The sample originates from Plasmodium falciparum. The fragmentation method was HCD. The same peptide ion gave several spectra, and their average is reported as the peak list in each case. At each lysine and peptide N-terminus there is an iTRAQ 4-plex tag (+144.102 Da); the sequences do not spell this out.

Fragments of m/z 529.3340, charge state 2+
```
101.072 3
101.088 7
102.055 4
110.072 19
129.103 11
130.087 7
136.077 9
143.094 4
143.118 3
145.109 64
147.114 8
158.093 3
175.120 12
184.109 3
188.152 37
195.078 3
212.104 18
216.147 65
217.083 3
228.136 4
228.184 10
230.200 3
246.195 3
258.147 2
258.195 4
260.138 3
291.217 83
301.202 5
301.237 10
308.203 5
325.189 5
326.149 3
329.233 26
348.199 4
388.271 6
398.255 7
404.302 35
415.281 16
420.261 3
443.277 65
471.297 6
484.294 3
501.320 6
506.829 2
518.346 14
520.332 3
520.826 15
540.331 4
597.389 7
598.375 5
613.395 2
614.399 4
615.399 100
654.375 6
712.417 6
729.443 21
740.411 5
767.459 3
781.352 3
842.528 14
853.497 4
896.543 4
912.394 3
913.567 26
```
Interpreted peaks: 145.109 cleaved tag; 184.109 int NP-28; 188.152 a1; 212.104 int NP; 216.147 b1; 228.136 int LN; 291.217 y1; 301.237 a2; 308.203 y4^2; 325.189 int LNP; 326.149 int NPN; 329.233 b2; 404.302 y2; 415.281 a3; 443.277 b3; 501.320 y3-17; 518.346 y3; 520.332 precursor-18^2; 520.826 precursor-17^2; 540.331 b4; 597.389 y4-18; 598.375 y4-17; 615.399 y4; 654.375 b5; 712.417 y5-17; 729.443 y5; 767.459 b6; 842.528 y6
Putative peptide: ALNPNLK
Probability correct: 99%
Formula: C42[13C]6H84N12[15N]2O12; Order not fixed by the main ion series: none